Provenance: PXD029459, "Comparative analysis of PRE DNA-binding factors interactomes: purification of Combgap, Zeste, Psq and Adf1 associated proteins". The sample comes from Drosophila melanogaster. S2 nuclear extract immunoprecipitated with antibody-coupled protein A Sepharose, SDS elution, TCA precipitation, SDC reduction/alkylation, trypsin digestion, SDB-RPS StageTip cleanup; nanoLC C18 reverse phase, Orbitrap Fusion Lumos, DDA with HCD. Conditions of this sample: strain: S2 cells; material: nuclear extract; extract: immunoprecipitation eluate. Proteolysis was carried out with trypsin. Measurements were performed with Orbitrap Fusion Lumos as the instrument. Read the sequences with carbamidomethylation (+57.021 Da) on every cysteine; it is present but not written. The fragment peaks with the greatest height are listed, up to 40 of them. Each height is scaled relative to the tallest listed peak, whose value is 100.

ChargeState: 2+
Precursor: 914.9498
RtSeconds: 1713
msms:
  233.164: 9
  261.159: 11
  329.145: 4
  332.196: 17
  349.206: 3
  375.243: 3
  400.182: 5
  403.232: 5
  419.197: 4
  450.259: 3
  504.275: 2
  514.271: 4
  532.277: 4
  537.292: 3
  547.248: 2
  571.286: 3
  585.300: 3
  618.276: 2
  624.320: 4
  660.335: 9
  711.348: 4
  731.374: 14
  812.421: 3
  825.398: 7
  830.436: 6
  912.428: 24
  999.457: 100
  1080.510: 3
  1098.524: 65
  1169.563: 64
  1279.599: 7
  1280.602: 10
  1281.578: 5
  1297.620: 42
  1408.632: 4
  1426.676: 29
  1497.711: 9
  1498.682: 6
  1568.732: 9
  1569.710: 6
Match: LFAAEQAVSSNSSSTTTK (99%)
Calculated mass: 1827.8850 Da; Error: +0.0 ppm; Share of listed intensity explained: 93%; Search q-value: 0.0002; Measured neutral mass: 1827.885 Da; Stretches of unproven order: L1-F2, T16-K18
Matched peaks: y3 = 349.21, y4 = 450.26, y5 = 537.29, y6 = 624.32, y7 = 711.35, y8 = 825.40, y9 = 912.43, y10 = 999.46, y11 = 1098.52, y12 = 1169.56, y13 = 1297.62, y14 = 1426.68, y15 = 1497.71, y16 = 1568.73, b2 = 261.16, b3 = 332.20, b4 = 403.23, b5 = 532.28, b6 = 660.34, b7 = 731.37, b8 = 830.44, y11-18 = 1080.51, y13-18 = 1279.60, y13-17 = 1280.60, y14-18 = 1408.63, b5-18 = 514.27, b8-18 = 812.42, a2 = 233.16, int AEQ = 329.15, int AAEQ = 400.18